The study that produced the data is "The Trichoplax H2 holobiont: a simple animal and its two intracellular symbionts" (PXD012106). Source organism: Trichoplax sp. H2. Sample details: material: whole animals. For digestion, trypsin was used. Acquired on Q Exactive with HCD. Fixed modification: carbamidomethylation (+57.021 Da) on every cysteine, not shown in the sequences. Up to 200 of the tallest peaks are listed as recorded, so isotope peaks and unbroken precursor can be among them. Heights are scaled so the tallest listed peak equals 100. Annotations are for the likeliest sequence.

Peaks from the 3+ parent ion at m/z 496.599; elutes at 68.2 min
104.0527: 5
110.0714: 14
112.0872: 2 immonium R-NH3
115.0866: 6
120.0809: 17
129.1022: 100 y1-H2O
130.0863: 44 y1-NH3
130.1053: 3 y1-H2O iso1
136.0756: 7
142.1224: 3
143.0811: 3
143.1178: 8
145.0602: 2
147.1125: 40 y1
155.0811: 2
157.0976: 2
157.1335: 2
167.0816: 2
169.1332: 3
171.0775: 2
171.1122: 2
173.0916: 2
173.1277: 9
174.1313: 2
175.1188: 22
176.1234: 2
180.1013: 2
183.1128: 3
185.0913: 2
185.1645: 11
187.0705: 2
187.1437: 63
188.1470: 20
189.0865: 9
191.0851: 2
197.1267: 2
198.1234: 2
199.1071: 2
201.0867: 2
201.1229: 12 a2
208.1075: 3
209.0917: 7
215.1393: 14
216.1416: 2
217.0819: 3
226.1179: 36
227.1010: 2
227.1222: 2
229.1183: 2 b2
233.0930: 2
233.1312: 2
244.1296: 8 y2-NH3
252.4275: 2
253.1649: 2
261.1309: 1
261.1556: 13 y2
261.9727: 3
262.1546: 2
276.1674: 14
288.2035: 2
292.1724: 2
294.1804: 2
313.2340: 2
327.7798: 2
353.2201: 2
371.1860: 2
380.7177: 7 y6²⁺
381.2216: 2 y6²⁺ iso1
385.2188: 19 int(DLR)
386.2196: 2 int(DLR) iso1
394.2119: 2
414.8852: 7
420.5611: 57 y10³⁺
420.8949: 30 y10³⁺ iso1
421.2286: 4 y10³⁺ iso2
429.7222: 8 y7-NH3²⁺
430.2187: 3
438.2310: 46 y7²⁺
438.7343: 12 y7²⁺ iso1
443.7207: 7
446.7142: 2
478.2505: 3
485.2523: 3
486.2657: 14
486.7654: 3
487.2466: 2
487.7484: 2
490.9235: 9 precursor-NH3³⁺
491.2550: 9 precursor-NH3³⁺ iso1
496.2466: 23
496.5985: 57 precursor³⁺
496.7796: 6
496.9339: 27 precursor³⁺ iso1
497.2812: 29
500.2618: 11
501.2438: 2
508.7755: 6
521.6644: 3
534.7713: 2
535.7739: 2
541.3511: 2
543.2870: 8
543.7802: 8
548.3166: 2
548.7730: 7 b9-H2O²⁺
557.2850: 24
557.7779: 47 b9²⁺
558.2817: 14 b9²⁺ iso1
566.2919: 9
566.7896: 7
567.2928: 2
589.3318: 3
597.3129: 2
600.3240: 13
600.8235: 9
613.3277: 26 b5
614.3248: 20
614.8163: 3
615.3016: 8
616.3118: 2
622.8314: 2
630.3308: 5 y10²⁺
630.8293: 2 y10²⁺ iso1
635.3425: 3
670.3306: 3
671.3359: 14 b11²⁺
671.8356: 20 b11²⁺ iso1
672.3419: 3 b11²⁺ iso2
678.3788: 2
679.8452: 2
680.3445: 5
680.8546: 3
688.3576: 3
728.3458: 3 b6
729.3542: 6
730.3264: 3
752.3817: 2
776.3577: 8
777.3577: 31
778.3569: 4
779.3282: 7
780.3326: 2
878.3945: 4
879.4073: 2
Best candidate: LDLRDDRETINK
Probability correct: 95%
Calculated monoisotopic mass: 1486.7740 Da
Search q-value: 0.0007
Order not shown by the fragments: L1-D2, L3-D5, R7-T9